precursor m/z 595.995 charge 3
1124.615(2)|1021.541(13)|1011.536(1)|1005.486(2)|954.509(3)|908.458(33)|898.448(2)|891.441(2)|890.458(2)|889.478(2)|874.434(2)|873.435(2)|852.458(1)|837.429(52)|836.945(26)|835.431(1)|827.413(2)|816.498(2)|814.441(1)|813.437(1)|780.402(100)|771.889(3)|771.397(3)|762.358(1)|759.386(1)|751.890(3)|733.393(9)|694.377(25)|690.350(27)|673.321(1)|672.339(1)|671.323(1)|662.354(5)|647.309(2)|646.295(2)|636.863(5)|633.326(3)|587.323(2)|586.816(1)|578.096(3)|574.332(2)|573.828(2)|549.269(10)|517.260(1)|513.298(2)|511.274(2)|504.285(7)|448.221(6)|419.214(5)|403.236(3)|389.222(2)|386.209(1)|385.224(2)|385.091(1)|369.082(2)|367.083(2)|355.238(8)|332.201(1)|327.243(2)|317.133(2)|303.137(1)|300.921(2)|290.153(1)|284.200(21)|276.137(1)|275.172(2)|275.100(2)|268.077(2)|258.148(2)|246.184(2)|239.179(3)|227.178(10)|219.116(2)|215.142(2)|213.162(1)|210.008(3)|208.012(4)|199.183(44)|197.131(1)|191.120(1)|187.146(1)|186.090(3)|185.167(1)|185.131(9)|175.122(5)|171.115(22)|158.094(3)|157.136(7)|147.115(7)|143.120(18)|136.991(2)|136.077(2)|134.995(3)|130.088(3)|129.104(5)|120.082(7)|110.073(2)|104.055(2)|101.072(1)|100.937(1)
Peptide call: IIGDDRVQGVALTGSER
Certainty: 0.99
Molecular formula: C74H128N24O27 | Calculated monoisotopic mass: 1784.9381 Da | Explained intensity: 49% | Bonds covered: 12 of 16 | Order taken from the database: R6-Q8, G14-E16
Assigned peaks: imm(Q) (101.072) | internal AL-CO (157.136) | y1-NH3+ (158.094) | y1+ (175.122) | internal AL (185.131) | internal QG (186.090) | internal LT-CO (187.146) | internal LT-H2O (197.131) | a2+ (199.183) | internal LT (215.142) | b2+ (227.178) | b3+ (284.200) | y4+ (448.221) | y5+ (549.269) | y12++ (636.863) | y6+ (662.354) | y13++ (694.377) | y7+ (733.393) | y14++ (751.890) | y15-H2O++ (771.397) | y15-NH3++ (771.889) | y15++ (780.402) | y16++ (836.945) | y9+ (889.478) | b9+ (954.509) | b11+ (1124.615)
Probably co-isolated: AVIAFGETQQK (2+, m/z 596.33): y1+ (147.115) | b2+ (171.115) | y2+ (275.172) | b4+ (355.238) | y3+ (403.236) | y4+ (504.285) | y5+ (633.326) | y6+ (690.350) | y8+ (908.458) | y9+ (1021.541)

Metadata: The sample: material: bacterial cells; medium: meat simulation medium; time: exponential growth phase. Protein digestion was performed with trypsin. Mass spectrometer Q Exactive HF-X, fragmentation HCD.